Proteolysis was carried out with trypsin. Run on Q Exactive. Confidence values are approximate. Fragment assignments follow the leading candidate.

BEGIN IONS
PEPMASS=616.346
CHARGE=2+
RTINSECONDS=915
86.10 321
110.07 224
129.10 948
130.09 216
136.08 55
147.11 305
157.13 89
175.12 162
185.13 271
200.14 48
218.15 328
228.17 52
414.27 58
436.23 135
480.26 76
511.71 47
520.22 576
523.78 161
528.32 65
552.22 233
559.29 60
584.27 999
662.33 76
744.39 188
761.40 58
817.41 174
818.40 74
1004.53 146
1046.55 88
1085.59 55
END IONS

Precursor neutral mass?
1230.677 Da, found by subtracting 1.00728 from the m/z and multiplying the difference by 2.

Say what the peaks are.
ion	m/z
y1	147.11
y2	218.15
y6	662.33
y7	761.40
y9	1004.53
b2	228.17
b10	1085.59
y1-H2O	129.10
y1-NH3	130.09
y2-H2O	200.14
y7-NH3	744.39

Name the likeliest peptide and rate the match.
KVDKVTDEVAK - almost certain

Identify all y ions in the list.
y1, y2, y6, y7 and y9.

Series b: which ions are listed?
b2 and b10.